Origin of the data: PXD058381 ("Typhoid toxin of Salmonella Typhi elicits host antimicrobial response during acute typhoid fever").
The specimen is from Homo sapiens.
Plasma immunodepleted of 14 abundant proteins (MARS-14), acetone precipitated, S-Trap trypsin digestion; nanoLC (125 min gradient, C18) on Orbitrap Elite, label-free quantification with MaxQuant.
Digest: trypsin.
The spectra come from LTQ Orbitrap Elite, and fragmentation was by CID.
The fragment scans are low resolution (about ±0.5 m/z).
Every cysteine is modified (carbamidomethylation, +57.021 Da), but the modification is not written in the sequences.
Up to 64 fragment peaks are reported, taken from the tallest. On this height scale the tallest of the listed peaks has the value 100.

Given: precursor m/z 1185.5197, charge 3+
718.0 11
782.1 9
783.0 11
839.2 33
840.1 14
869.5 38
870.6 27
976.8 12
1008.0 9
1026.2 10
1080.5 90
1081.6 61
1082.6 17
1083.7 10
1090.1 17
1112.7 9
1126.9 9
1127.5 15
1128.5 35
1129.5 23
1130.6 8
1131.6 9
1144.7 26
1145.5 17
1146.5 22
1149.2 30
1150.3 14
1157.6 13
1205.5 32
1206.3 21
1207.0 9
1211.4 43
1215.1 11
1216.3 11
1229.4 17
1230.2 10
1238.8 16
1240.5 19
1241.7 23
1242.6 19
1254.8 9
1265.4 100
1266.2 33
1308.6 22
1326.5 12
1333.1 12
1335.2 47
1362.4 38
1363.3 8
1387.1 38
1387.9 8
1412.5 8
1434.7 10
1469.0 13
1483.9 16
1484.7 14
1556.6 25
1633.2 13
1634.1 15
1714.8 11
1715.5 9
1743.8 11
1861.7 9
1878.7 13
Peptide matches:
1. QCRPNGMWDGETAVCDN[+0.9840]GAGHCPNPGISLGAVR: 0.35
Precursor neutral mass: 3553.537 Da
Marked peaks:
ion	m/z
y14++	718.0
y16++	782.1
y17++	839.2
y9	869.5
y9 isotope	870.6
y19++	976.8
y11	1080.5
y11 isotope	1081.6
y22++	1112.7
b9-H2O or b32+++	1127.5
b9-NH3	1128.5
b9-NH3 isotope	1129.5
b21-H2O++	1149.2
y24++	1205.5
y12	1240.5
y14	1434.7
y31++	1634.1